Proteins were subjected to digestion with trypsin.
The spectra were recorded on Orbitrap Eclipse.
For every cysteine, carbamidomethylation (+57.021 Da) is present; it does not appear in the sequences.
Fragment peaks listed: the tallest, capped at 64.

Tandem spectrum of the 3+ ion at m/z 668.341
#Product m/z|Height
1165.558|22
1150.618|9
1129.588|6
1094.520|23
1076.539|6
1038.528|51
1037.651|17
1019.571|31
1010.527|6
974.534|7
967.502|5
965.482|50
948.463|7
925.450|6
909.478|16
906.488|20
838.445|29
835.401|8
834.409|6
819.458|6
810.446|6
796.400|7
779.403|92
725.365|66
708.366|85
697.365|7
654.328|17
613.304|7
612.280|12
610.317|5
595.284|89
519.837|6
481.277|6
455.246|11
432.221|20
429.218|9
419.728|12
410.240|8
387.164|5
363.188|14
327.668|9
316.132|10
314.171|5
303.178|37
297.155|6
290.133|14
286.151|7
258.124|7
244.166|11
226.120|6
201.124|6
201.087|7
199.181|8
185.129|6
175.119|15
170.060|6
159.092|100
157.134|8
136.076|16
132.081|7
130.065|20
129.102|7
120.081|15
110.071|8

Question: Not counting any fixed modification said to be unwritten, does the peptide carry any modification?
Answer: Yes, specifically oxidation on M3.

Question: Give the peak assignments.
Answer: y1 = 175.119, y2 = 303.178, y3 = 432.221, y4 = 595.284, y5 = 708.366, y6 = 779.403, y7 = 965.482, y8 = 1094.520, y9 = 1165.558, b4 = 429.218, b6 = 654.328, b7 = 725.365, b8 = 838.445, b9 = 909.478, b10 = 1038.528, y2-NH3 = 286.151, y7-NH3 = 948.463, b10-CH4SO = 974.534, a7 = 697.365, a10 = 1010.527, int. AL-CO = 157.134, int. AL = 185.129, int. AE = 201.087, int. PQ = 226.120, int. WA = 258.124, int. APQ = 297.155, int. LAE = 314.171, int. PM[+15.9949]A = 316.132, int. AEW = 387.164, int. PQAL = 410.240, int. PQALA = 481.277, int. PQALAE = 610.317, int. PM[+15.9949]APQA = 612.280, immonium Y = 136.076, immonium W = 159.092

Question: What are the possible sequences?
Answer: LPM[+15.9949]APQALAEWAIYEQR
ID confidence: very high, 98%
Alternative assignments: nothing close

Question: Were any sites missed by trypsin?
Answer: There are none.

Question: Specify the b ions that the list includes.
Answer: b4, b6, b7, b8, b9 and b10.

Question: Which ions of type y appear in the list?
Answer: y1, y2, y3, y4, y5, y6, y7, y8 and y9.

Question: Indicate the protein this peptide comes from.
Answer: Guanylate-binding protein, N-terminal domain-containing protein (TGME49_304990, A0A125YQM6), residues 774 to 790.